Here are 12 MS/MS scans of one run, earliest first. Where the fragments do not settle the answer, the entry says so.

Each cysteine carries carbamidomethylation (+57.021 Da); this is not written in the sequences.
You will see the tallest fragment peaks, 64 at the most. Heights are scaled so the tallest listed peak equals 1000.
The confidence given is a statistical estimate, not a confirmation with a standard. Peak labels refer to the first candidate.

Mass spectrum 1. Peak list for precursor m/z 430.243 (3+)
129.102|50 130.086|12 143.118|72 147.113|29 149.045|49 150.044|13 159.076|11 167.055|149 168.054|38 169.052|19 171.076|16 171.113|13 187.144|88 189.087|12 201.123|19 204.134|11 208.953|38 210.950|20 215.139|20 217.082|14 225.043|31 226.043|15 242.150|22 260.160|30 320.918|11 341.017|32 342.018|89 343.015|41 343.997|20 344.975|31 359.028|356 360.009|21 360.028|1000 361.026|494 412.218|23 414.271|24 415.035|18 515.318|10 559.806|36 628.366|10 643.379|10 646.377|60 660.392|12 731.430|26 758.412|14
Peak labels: no assignments
Peptide call: unknown

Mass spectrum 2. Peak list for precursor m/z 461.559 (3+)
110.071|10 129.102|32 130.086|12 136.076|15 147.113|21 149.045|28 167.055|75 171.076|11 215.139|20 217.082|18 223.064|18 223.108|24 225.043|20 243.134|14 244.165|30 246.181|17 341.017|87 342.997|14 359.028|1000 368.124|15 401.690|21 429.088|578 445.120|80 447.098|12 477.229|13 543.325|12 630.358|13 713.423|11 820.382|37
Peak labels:
147.113	y1+ +K
244.165	y2+ +P
543.325	y4+ +GK(gg)
630.358	y5+ +S
243.134	b2+ +IE
129.102	y1-H2O+
130.086	y1-NH3+
215.139	a2+
136.076	imm Y
Peptide call: IESYGSDSGK(gg)PK as its M+1 isotope
Assignment confidence: 0.90
Matched intensity: 7%
Bonds covered: 5 of 11
Species: Phaffia rhodozyma
Stretches of unproven order: I1-E2, S3-D7, G9-K10

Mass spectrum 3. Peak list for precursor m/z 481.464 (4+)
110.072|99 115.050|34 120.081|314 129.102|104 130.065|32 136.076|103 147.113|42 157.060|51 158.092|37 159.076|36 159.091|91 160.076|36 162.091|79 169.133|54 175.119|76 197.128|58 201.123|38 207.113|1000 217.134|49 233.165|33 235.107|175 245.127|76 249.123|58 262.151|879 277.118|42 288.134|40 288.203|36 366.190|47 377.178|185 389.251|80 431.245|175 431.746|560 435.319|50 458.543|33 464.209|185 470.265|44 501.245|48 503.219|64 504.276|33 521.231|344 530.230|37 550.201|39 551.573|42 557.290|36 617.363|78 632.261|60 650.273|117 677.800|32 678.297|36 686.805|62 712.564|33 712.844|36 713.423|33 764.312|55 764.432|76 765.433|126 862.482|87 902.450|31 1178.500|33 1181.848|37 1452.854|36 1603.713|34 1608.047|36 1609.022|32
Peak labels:
175.119	y1+ +R
262.151	y2+ +S
377.178	y3+ +D
464.209	y4+ +S
521.231	y5+ +G
650.273	y6+ +E
764.312	y7+ +N
686.805	y12++
235.107	b2+ +SF
530.230	b8++
158.092	y1-NH3+
245.127	y2-NH3+
503.219	y5-H2O+
632.261	y6-H2O+
677.800	y12-H2O++
678.297	y12-NH3++
207.113	a2+
249.123	int. FE-CO
277.118	int. FE
110.072	imm H
120.081	imm F
159.091	imm W
Peptide call: SFEWHDKEVNEGSDSR as its M+1 isotope
Assignment confidence: 0.99
Matched intensity: 60%
Bonds covered: 10 of 15
Species: Phaffia rhodozyma
Stretches of unproven order: S1-F2, E3-W4, H5-E8

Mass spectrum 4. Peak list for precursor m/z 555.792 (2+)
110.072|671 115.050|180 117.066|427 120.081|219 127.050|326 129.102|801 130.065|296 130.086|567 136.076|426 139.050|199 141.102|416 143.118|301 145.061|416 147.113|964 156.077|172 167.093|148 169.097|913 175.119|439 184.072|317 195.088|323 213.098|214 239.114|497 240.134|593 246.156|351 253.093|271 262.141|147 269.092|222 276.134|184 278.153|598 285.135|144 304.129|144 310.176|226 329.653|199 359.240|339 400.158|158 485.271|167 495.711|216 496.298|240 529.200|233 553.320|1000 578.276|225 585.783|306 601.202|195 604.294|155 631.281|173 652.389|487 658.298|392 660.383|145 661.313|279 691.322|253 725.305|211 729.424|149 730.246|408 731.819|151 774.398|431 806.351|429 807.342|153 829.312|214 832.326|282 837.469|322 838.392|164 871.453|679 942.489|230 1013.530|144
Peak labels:
147.113	y1+ +K
262.141	y2+ +D
604.294	y5+ +NLD
774.398	y7+ +AV
871.453	y8+ +P
942.489	y9+ +A
1013.530	y10+ +A
169.097	b2+ +PA
240.134	b3+ +A
129.102	y1-H2O+
130.086	y1-NH3+
141.102	a2+
Peptide call: PAAPAVNLDDK
Assignment confidence: 0.99
Matched intensity: 28%
Bonds covered: 7 of 10
Species: Phaffia rhodozyma
Stretches of unproven order: A5-V6, N7-D9

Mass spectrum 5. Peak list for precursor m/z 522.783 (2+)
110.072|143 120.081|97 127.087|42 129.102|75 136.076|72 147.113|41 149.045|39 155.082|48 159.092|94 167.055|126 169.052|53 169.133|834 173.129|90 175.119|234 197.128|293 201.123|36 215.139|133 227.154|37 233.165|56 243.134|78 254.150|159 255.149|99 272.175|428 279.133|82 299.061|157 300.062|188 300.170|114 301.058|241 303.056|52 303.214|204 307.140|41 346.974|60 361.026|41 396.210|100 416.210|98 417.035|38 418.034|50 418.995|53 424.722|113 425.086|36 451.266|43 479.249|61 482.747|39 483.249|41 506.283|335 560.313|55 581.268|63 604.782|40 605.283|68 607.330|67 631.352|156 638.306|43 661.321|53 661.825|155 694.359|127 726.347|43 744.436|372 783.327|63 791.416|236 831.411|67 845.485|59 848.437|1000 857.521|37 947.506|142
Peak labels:
175.119	y1+ +R
506.283	y4+ +PPH
607.330	y5+ +T
694.359	y6+ +S
791.416	y7+ +P
396.210	y7++
848.437	y8+ +G
424.722	y8++
947.506	y9+ +V
197.128	b2+ +PV
254.150	b3+ +G
831.411	y8-NH3+
416.210	y8-NH3++
169.133	a2+
127.087	int. GP-CO
155.082	int. GP
110.072	imm H
Peptide call: PVGPSTPPHR
Assignment confidence: 0.99
Matched intensity: 48%
Bonds covered: 7 of 9
Species: Phaffia rhodozyma
Stretches of unproven order: P7-H9

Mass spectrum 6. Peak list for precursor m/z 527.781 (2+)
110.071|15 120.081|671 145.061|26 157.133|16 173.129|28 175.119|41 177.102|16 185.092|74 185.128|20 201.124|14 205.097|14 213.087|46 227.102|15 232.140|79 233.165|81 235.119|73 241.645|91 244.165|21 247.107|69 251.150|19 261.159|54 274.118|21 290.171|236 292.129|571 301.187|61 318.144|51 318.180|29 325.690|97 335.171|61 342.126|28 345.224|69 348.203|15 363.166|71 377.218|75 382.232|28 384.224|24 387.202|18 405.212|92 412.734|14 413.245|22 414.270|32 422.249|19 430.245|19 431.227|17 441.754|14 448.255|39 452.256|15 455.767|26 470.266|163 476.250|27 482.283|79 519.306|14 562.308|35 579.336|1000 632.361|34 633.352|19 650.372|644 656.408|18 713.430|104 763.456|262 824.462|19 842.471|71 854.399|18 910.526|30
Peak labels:
244.165	y2+ +PK
301.187	y3+ +G
414.270	y4+ +L
656.408	y5+ +K(gg)
713.430	y6+ +G
842.471	y7+ +E
470.266	y8++ +P
213.087	b2+ +DP
342.126	b3+ +E
824.462	y7-H2O+
412.734	y7-H2O++
185.092	a2+
Peptide call: DPEGK(gg)LGPK
Assignment confidence: 0.90
Matched intensity: 11%
Bonds covered: 7 of 8
Species: Phaffia rhodozyma
Stretches of unproven order: P8-K9

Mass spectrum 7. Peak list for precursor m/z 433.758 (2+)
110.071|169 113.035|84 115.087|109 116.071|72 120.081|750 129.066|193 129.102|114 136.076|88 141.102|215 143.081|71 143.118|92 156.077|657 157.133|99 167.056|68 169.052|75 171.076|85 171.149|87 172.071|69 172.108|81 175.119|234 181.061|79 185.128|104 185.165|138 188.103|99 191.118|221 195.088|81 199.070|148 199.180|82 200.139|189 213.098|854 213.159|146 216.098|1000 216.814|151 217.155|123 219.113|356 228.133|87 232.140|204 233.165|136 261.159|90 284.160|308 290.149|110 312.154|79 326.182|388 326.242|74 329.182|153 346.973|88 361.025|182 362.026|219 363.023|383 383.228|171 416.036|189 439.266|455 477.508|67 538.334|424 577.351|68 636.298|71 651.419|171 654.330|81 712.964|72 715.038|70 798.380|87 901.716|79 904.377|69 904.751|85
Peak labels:
156.077	y1+ +H
213.098	y2+ +G
326.182	y3+ +L
439.266	y4+ +L
538.334	y5+ +V
651.419	y6+ +I
216.098	b2+ +TN
329.182	b3+ +I
195.088	y2-H2O+
199.070	b2-NH3+
312.154	b3-NH3+
188.103	a2+
185.165	int. IV-CO
200.139	int. NI-CO
213.159	int. IV
228.133	int. NI
326.242	int. IVL
110.071	imm H
Peptide call: TNIVLLGH
Assignment confidence: 0.99
Matched intensity: 45%
Bonds covered: 6 of 7
Species: Phaffia rhodozyma
Stretches of unproven order: T1-N2

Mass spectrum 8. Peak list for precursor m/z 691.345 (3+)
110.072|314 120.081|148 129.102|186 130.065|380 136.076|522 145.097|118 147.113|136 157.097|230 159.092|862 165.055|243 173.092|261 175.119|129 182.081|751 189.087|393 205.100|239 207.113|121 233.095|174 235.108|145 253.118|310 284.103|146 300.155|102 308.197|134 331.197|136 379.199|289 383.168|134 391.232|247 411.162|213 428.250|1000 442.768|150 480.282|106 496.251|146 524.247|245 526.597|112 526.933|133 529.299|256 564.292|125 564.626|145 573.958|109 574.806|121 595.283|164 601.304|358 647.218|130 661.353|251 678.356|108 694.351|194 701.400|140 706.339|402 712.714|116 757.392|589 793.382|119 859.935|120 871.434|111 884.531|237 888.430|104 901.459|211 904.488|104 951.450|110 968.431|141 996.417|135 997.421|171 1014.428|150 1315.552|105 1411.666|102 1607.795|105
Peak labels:
182.081	y1+ +Y
253.118	y2+ +A
661.353	y6+
411.162	b4+
524.247	b5+ +L
595.283	b6+ +A
694.351	b7+ +V
951.450	b9+ +EQ
1411.666	b13+
706.339	b13++
859.935	b16++ +PPI
235.108	y2-H2O+
901.459	b17-H2O++
383.168	a4+
496.251	a5+
300.155	int. AVE
308.197	int. PPI
480.282	int. PPITA
110.072	imm H
136.076	imm Y
Peptide call: GDTHLAVEQVSHHPPITAY
Assignment confidence: 0.99
Matched intensity: 33%
Bonds covered: 9 of 18
Species: Phaffia rhodozyma
Stretches of unproven order: G1-H4, E8-Q9, V10-H13, P14-I16

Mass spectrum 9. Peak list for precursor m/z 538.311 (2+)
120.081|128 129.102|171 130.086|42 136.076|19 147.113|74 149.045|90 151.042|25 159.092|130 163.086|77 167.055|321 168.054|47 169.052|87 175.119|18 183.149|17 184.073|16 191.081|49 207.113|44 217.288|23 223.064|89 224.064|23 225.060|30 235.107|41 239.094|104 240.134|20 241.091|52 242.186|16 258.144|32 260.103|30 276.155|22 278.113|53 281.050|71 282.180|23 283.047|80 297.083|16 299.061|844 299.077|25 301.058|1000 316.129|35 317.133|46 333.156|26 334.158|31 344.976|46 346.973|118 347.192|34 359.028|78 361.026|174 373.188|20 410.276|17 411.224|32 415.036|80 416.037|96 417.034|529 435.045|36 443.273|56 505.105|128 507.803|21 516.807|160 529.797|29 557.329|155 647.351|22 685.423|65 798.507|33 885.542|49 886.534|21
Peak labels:
147.113	y1+ +K
276.155	y2+ +E
347.192	y3+ +A
557.329	y5+ +PI
685.423	y6+ +K
798.507	y7+ +L
885.542	y8+ +S
443.273	y8++
191.081	b1+ +(carb)-F
278.113	b2+ +S
129.102	y1-H2O+
130.086	y1-NH3+
258.144	y2-H2O+
260.103	b2-H2O+
373.188	b3-H2O+
163.086	a1+
529.797	parent-NH3++
120.081	imm F
Peptide call: (carb)-FSLKPIAEK
Assignment confidence: 0.70

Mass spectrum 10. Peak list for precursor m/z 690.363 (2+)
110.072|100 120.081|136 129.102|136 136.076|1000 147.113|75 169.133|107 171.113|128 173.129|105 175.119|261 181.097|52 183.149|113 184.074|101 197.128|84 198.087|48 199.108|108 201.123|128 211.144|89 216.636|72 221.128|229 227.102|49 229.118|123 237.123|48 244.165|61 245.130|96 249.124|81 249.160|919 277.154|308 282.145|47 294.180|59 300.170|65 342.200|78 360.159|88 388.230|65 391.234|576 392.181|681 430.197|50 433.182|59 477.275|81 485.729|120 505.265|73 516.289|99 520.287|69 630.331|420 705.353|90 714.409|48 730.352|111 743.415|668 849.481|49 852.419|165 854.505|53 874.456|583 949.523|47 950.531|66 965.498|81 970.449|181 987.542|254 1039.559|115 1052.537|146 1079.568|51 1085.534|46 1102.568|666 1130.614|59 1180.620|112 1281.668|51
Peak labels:
175.119	y1+ +R
388.230	y3+ +NV
516.289	y4+ +Q
630.331	y5+ +N
743.415	y6+ +L
874.456	y7+ +M
987.542	y8+ +L
1102.568	y9+ +D
277.154	b2+ +YL
392.181	b3+ +D
505.265	b4+ +L
1085.534	y9-NH3+
249.160	a2+
201.123	int. LD-CO
229.118	int. LD
245.130	int. LM
342.200	int. LDL
360.159	int. DLM
136.076	imm Y
Peptide call: YLDLMLNQNVR as its M+1 isotope
Assignment confidence: 0.99
Matched intensity: 59%
Bonds covered: 8 of 10
Species: Phaffia rhodozyma
Stretches of unproven order: Y1-L2, N9-V10

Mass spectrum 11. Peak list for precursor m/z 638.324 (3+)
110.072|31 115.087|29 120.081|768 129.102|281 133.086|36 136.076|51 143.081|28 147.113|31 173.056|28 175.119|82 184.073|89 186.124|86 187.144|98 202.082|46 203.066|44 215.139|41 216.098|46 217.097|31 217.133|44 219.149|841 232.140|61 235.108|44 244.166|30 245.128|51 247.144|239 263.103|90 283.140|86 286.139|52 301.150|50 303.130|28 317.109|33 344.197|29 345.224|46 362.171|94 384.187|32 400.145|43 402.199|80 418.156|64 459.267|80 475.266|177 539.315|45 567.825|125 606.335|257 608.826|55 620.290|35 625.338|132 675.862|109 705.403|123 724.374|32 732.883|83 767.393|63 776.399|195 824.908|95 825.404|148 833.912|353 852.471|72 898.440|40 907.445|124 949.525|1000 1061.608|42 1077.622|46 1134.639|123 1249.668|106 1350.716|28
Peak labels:
175.119	y1+ +R
232.140	y2+ +G
345.224	y3+ +L
459.267	y4+ +N
606.335	y5+ +F
705.403	y6+ +V
852.471	y7+ +F
949.525	y8+ +P
475.266	y8++
1077.622	y9+ +K
539.315	y9++
1134.639	y10+ +G
567.825	y10++
1249.668	y11+ +N(deam)
625.338	y11++
1350.716	y12+ +T
675.862	y12++
732.883	y13++ +N
776.399	y14++ +S
833.912	y15++ +D
907.445	y16++ +F
247.144	b2+ +VF
362.171	b3+ +D
724.374	y13-NH3++
767.393	y14-H2O++
824.908	y15-H2O++
825.404	y15-NH3++
898.440	y16-H2O++
219.149	a2+
173.056	int. N(deam)G
184.073	int. SN-H2O
186.124	int. GK
202.082	int. SN
203.066	int. DS
216.098	int. NT
217.133	int. PF-CO
235.108	int. FD-CO
245.128	int. PF
263.103	int. FD
301.150	int. N(deam)GK
303.130	int. SNT
317.109	int. DSN
344.197	int. PFV
402.199	int. TN(deam)GK
418.156	int. DSNT
120.081	imm F
Peptide call: VFDSNTN(deam)GKPFVFNLGR
Assignment confidence: 0.99
Matched intensity: 86%
Bonds covered: 16 of 16
Species: Phaffia rhodozyma
Stretches of unproven order: none

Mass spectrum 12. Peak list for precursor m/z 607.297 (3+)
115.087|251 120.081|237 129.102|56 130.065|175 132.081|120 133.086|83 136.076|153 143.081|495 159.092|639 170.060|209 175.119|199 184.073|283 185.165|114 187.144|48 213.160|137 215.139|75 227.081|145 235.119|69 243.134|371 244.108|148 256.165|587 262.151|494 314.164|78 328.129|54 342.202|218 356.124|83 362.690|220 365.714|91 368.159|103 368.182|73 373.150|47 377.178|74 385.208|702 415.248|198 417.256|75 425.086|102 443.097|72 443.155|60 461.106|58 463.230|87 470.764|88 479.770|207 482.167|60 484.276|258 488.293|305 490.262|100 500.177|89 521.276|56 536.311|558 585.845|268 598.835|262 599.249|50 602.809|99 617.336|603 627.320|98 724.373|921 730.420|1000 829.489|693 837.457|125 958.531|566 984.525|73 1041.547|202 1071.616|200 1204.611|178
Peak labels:
175.119	y1+ +R
262.151	y2+ +S
377.178	y3+ +D
490.262	y4+ +L
627.320	y5+ +H
314.164	y5++
724.373	y6+ +P
362.690	y6++
837.457	y7+ +L
984.525	y8+ +F
1041.547	y9+ +G
521.276	y9++
1204.611	y10+ +Y
602.809	y10++
244.108	b2+ +WG
373.150	b3+ +E
368.159	int. YGF
463.230	int. PHLD
120.081	imm F
136.076	imm Y
159.092	imm W
Peptide call: WGESGVYGFLPHLDSR
Assignment confidence: 0.99
Matched intensity: 30%
Bonds covered: 12 of 15
Species: Phaffia rhodozyma
Stretches of unproven order: W1-G2, S4-V6

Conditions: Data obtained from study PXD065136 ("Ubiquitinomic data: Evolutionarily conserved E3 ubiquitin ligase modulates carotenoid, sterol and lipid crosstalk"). The sample was sourced from Phaffia rhodozyma. Conditions of this sample: strain: CBS 6938; material: cells; time: 12 h culture; extract: K-ε-GG ubiquitin remnant peptide enrichment. Protein cleavage by trypsin. Fragmentation by HCD; spectra measured on Q Exactive HF-X.